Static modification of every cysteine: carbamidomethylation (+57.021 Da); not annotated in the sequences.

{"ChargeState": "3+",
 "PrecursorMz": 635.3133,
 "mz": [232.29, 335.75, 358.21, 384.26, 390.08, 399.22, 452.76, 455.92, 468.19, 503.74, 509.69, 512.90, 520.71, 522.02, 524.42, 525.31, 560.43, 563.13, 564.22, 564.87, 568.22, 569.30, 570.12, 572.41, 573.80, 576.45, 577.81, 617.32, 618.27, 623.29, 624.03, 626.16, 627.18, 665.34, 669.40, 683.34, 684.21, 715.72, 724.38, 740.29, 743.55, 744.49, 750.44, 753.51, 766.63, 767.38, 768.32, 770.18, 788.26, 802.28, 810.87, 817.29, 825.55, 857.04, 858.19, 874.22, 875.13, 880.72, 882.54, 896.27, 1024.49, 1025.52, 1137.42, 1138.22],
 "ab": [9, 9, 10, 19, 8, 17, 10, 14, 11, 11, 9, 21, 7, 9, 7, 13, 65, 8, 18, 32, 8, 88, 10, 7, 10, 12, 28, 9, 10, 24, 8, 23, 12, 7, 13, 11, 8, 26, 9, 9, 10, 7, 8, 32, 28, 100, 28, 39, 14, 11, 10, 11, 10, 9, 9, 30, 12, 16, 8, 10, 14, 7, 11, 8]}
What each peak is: 232.29 y2 | 358.21 y4-H3PO4 | 384.26 y7^2 | 399.22 y3 | 455.92 y10-H3PO4^2 | 503.74 b13-H2O^2 | 512.90 b13^2 | 560.43 b14-H2O^2 | 569.30 y5 | 570.12 y5+i | 572.41 y6-H3PO4 | 665.34 b8-H2O | 669.40 y7-H3PO4 | 683.34 b8 | 753.51 b18^2 | 766.63 y17^2 | 767.38 y7 | 768.32 y7+i | 817.29 y18^2 | 825.55 b10 or y19-H3PO4^2 | 874.22 y19^2 | 1024.49 b13 | 1025.52 b13+i
Top candidate: GVDTPAAAAAAGALPTLGS[+79.9663]GR, probability 55%; else GVDTPAAAAAAGALPT[+79.9663]LGSGR, probability 40%
Measured neutral mass: 1902.918 Da

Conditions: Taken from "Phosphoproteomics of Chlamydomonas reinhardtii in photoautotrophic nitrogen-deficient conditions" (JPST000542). Sample conditions: organism: Chlamydomonas reinhardtii; material: cells; genotype: tar1-1 mutant; medium: photoautotrophic, nitrogen-deficient, air with 5% CO2. Digestion was done with trypsin. MS/MS acquired on LTQ Orbitrap. Low-resolution MS/MS; allow 0.5 m/z on fragment masses.